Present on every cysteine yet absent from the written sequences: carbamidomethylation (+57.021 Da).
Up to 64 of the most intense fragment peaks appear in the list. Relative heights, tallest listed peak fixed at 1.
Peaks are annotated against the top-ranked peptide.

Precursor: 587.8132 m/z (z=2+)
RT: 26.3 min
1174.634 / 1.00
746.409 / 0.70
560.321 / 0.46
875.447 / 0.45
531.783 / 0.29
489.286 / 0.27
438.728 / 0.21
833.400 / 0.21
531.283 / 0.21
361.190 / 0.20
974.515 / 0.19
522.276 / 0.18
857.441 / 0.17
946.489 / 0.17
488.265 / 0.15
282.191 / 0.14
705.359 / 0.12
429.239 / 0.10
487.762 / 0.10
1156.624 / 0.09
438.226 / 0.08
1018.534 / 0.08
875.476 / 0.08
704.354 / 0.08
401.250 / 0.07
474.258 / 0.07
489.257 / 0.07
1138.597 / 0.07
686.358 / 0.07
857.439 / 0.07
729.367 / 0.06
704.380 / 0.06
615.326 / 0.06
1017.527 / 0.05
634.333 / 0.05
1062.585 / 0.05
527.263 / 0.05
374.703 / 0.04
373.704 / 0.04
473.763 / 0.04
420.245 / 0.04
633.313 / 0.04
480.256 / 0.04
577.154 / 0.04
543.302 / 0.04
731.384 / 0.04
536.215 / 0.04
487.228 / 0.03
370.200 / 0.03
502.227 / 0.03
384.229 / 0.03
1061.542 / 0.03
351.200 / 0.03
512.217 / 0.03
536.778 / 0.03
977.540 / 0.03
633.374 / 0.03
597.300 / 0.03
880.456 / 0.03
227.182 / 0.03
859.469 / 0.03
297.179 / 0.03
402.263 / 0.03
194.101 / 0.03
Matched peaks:
361.19	y_3
489.29	y_4
560.32	y_5
746.41	y_6
373.70	y_6^2
875.45	y_7
438.23	y_7^2
974.52	y_8
487.76	y_8^2
1061.54	y_9
531.28	y_9^2
429.24	b_4
615.33	b_5
686.36	b_6
857.44	y_7-H2O
522.28	y_9-H2O^2
1174.63	parent
Ranking:
1. LSVEWAKGER 0.99
Chemical formula: C52H83N15O16
Monoisotopic mass: 1173.6142 Da
Intensity explained: 57%
Backbone bonds with an ion: 7 of 9
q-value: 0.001
Precursor neutral mass: 1173.612 Da
Order not shown by the fragments: G8-R10

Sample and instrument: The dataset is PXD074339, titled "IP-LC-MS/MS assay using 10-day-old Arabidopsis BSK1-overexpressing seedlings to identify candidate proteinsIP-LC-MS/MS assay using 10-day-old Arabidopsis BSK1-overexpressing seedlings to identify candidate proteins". The specimen is from Arabidopsis thaliana. Sample details: material: seedlings; time: 10 days; extract: anti-GFP immunoprecipitation. Protein cleavage by trypsin. Which instrument and fragmentation? timsTOF Pro and CID.